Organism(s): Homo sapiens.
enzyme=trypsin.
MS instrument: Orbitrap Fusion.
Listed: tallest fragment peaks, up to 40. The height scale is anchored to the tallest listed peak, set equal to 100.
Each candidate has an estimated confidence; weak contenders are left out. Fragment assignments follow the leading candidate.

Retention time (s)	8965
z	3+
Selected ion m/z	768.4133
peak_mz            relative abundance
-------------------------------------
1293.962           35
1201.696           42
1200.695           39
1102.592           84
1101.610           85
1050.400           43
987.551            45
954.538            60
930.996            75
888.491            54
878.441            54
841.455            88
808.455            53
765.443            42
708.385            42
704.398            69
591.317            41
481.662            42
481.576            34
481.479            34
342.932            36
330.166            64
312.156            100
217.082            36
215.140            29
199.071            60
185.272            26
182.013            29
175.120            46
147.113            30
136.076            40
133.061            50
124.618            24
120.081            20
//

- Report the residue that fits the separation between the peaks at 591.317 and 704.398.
  Taking the difference yields 113.081, in agreement with leucine or isoleucine (L/I), residue mass 113.084.

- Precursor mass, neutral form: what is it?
  The expression (m/z − 1.00728) × 3 evaluates to 2302.218 Da.

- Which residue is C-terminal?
  Arginine, symbol R.

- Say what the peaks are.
  120.08 immonium F, 175.12 y(1), 199.07 b(2)-H2O, 215.14 internal TL, 217.08 b(2), 312.16 b(3)-H2O, 330.17 b(3), 591.32 y(5), 704.40 y(6), 708.39 y(12)++, 808.46 y(14)++, 841.46 y(7), 931.00 y(17)++, 954.54 y(8), 987.55 y(18)++, 1101.61 y(9), 1200.70 y(10), 1201.70 y(10) iso1

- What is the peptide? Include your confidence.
  ESLLSSASLSQVFLHLSTLDR (near certain, 99%)

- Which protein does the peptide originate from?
  Bromodomain adjacent to zinc finger domain protein 1A (BAZ1A, Q9NRL2), residues 1118 to 1138.

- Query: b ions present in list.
  b2 and b3.

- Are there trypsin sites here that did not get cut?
  None present.

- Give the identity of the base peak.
  m/z 312.156 corresponds to b(3)-H2O, i.e. the first 3 residues (ESL), charge 1+ after loss of water.